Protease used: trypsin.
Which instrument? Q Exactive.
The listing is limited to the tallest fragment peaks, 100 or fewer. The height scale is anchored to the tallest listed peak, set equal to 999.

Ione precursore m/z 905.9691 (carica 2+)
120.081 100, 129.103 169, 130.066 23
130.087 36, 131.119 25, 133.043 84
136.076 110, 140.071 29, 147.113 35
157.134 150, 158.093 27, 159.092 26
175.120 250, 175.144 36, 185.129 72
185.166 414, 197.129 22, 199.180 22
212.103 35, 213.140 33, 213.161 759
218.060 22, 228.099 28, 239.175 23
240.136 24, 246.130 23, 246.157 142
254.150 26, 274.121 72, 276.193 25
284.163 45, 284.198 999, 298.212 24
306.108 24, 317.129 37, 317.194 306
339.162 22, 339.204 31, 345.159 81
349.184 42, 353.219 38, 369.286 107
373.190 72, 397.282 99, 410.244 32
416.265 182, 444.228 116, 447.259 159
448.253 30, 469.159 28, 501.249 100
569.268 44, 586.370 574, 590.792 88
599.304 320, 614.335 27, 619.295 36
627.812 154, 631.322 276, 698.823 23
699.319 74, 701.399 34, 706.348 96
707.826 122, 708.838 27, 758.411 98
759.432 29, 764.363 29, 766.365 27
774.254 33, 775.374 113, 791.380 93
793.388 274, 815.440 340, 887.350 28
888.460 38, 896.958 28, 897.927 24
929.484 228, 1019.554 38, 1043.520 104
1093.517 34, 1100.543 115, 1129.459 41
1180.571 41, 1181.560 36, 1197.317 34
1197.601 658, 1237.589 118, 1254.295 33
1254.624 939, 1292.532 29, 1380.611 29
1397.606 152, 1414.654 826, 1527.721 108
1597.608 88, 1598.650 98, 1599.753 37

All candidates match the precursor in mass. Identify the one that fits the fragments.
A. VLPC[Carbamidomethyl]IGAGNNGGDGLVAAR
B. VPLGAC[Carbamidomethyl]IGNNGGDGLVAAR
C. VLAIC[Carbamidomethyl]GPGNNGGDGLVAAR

C (VLAIC[Carbamidomethyl]GPGNNGGDGLVAAR).

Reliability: 0.99
Peak identities:
  133.043 immonium C(cam)
  157.134 internal-LA-CO
  158.093 y1-NH3
  175.120 y1
  185.129 internal-LA
  185.166 a2
  212.103 internal-GPG
  213.161 b2
  218.060 internal-C[Carbamidomethyl]G
  246.130 internal-IC[Carbamidomethyl]-CO
  246.157 y2
  274.121 internal-IC[Carbamidomethyl]
  284.198 b3
  298.212 internal-LAI
  317.194 y3
  345.159 internal-AIC[Carbamidomethyl]
  369.286 a4
  397.282 b4
  416.265 y4
  586.370 y6
  590.792 y13-NH3²⁺
  599.304 y13²⁺
  614.335 b6
  619.295 y14-NH3²⁺
  627.812 y14²⁺
  698.823 y15-H2O²⁺
  699.319 y15-NH3²⁺
  701.399 y7
  707.826 y15²⁺
  758.411 y8
  791.380 y17-NH3²⁺
  815.440 y9
  896.958 precursor-H2O²⁺
  929.484 y10
  1043.520 y11
  1093.517 b12-NH3
  1100.543 y12
  1180.571 y13-NH3
  1197.601 y13
  1237.589 y14-NH3
  1254.624 y14
  1414.654 y15